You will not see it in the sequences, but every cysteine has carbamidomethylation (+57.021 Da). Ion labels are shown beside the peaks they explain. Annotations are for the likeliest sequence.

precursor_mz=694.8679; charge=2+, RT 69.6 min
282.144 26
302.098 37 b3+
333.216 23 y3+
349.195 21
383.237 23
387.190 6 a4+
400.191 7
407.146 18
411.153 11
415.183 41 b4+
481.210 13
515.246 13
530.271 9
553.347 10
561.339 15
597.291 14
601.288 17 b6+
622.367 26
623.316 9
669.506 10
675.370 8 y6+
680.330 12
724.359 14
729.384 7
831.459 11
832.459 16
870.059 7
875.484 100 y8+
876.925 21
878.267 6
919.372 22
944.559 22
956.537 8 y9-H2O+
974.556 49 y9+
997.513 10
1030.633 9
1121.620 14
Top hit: DADLVSIDLNSVK
Confidence: secure
Alternative assignments: none in contention
Modified residues: none
Elemental formula: C59H101N15O23
Cleavages seen: 6 of 12
Stretches of unproven order: D1-D3, D8-N10, S11-K13

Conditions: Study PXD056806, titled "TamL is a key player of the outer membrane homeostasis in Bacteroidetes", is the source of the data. The material is from Flavobacterium johnsoniae. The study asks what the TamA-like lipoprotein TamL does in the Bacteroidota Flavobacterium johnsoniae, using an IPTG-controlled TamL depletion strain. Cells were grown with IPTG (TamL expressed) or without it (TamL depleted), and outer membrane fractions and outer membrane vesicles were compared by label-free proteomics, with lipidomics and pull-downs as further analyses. Conditions of this sample: medium: CYE medium. Protease for the digest: trypsin. The instrument in this experiment was timsTOF Pro.